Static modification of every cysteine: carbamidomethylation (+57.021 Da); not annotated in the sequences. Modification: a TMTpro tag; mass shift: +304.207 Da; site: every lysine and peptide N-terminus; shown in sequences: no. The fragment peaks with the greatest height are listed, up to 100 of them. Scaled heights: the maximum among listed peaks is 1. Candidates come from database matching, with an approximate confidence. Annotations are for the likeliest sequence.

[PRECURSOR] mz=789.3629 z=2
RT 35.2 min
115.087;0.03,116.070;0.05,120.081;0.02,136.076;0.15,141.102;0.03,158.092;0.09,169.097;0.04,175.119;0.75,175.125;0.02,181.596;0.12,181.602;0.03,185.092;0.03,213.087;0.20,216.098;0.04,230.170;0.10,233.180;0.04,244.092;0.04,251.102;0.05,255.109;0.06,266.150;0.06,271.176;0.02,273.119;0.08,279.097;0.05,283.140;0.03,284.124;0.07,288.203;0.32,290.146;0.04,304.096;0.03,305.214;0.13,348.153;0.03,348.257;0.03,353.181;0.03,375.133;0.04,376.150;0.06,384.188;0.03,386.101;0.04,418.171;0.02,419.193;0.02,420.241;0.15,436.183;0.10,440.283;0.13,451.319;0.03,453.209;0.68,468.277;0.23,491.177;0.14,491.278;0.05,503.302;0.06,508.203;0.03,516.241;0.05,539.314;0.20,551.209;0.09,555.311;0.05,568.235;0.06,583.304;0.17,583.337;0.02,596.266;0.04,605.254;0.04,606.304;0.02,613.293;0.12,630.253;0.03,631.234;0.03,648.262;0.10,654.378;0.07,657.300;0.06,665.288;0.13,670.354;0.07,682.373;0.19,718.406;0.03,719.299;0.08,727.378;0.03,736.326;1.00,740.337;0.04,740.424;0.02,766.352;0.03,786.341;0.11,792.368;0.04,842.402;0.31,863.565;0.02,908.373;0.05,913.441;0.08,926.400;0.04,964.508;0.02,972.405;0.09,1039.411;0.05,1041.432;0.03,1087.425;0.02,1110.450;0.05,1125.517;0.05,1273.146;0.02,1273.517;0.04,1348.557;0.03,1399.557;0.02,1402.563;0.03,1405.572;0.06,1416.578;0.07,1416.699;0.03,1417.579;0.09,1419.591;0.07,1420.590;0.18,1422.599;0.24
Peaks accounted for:
136.08 → immonium Y
141.10 → int. AP-CO
158.09 → y1-NH3
169.10 → int. AP
175.12 → y1
185.09 → int. PD-CO
213.09 → int. PD
244.09 → int. GDA
251.10 → int. DY-CO
273.12 → y2-NH3
279.10 → int. DY
284.12 → int. DAP
290.15 → y2
304.10 → int. MGD
305.21 → cleaved tag
375.13 → int. AMGD
376.15 → int. PDY
436.18 → y3-NH3
440.28 → a1
453.21 → y3
468.28 → b1
491.18 → int. PDYD
539.31 → b2
551.21 → y4-NH3
568.24 → y4
648.26 → y5-NH3
665.29 → y5
670.35 → b3
719.30 → y6-NH3
727.38 → b4
736.33 → y6
842.40 → b5
908.37 → y8
913.44 → b6
1039.41 → y9
1110.45 → y10
1125.52 → b8
Suggested sequence: YAMGDAPDYDR
Confidence: 99%
Modified residues: only the fixed ones
Formula: C62[13C]7H101N15[15N]2O23S
Precursor error: -2.5 ppm
Matched intensity: 60%
Cleavages seen: 10 of 10
Protein: Glutathione S-transferase Mu 6 (Gstm6, O35660)
Position in protein: 33-43
Residues whose order the peaks leave open: none

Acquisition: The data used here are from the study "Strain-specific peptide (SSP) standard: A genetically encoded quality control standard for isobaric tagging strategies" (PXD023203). Sampled organism(s): Mus musculus. Sample details: material: liver; mixed channels: liver from 8 mouse strains (129S1/SvImJ, A/J, C57BL/6J, CAST/EiJ, NOD/ShiLtJ, NZO/HlLtJ, PWK/PhJ, WSB/EiJ). Digestion was done with trypsin. Precursors were fragmented using HCD; instrument: Orbitrap Eclipse.